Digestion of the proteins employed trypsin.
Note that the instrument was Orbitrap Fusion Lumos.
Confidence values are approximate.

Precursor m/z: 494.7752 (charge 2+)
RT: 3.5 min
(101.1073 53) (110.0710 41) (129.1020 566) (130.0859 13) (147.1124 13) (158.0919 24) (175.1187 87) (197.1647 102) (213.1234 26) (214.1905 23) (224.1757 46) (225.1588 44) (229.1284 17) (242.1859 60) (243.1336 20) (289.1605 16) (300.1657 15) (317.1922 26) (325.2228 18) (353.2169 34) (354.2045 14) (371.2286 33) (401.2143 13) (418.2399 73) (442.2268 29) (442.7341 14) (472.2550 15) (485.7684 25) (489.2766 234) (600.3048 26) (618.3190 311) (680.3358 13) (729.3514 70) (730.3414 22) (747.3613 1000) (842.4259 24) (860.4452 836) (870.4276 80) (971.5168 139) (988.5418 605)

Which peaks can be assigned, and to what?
[(101.1073, "a1"), (158.0919, "y1-NH3"), (175.1187, "y1"), (214.1905, "a2"), (224.1757, "b2-H2O"), (225.1588, "b2-NH3"), (229.1284, "y2-NH3"), (242.1859, "b2"), (243.1336, "LE internal"), (300.1657, "y3-NH3"), (317.1922, "y3"), (353.2169, "b3-H2O"), (354.2045, "b3-NH3"), (371.2286, "b3"), (401.2143, "y4-NH3"), (418.2399, "y4"), (472.2550, "y5-NH3"), (485.7684, "parent-H2O²⁺"), (489.2766, "y5"), (600.3048, "y6-H2O"), (618.3190, "y6"), (729.3514, "y7-H2O"), (730.3414, "y7-NH3"), (747.3613, "y7"), (860.4452, "y8"), (988.5418, "parent")]

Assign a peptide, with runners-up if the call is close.
KLEEATAAR - 99%

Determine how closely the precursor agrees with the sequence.
The m/z should be 494.7747 in theory, so the error is +0.9 ppm.

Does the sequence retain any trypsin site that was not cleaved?
1, C-terminal to K1.